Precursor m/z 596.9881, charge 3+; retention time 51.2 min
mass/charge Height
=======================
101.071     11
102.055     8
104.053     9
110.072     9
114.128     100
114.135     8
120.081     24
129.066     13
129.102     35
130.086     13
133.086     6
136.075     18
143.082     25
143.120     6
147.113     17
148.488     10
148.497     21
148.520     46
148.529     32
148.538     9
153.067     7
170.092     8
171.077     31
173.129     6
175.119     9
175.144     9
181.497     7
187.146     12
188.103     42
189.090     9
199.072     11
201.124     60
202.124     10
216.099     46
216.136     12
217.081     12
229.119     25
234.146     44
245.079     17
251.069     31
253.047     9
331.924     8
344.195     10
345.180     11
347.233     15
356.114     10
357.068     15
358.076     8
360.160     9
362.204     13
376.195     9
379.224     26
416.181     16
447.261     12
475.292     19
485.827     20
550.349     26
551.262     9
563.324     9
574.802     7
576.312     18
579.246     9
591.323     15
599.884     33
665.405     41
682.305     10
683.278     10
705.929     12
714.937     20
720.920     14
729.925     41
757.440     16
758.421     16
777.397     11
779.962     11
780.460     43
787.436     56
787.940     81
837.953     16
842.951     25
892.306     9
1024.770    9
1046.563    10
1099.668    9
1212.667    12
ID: NTDEMVELRILLQSK
Conf.: 99%
Molecular formula: C76H133N21O26S
Calculated mass: 1787.9451 Da
Precursor mass error: -1.5 ppm
Backbone bonds with an ion: 11 of 14
Protein match: Heterogeneous nuclear ribonucleoprotein K (HNRNPK, P61978)
Protein positions: 38-52
Labelled peaks:
m/z 147.113: y1
m/z 234.146: y2
m/z 362.204: y3
m/z 475.292: y4
m/z 485.827: y8++
m/z 550.349: y9++
m/z 599.884: y10++
m/z 665.405: y11++
m/z 729.925: y12++
m/z 787.436: y13++
m/z 837.953: y14++
m/z 216.099: b2
m/z 129.102: y1-H2O
m/z 130.086: y1-NH3
m/z 216.136: y2-H2O
m/z 344.195: y3-H2O
m/z 345.180: y3-NH3
m/z 720.920: y12-H2O++
m/z 199.072: b2-NH3
m/z 188.103: a2
m/z 591.323: prec-NH3+++
m/z 360.160: int. EMV
m/z 101.071: imm. Q
m/z 102.055: imm. E
m/z 104.053: imm. M
m/z 787.940: y13++ iso1

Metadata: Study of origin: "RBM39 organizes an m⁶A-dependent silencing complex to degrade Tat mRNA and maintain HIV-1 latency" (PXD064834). Species sampled: Homo sapiens. Experimental condition: strain: J-Lat 10.6 (latently HIV-1-infected Jurkat); material: cell lysate; extract: RNA pull-down eluate. Digestion protease: trypsin. These are HCD spectra acquired on Orbitrap Fusion Lumos.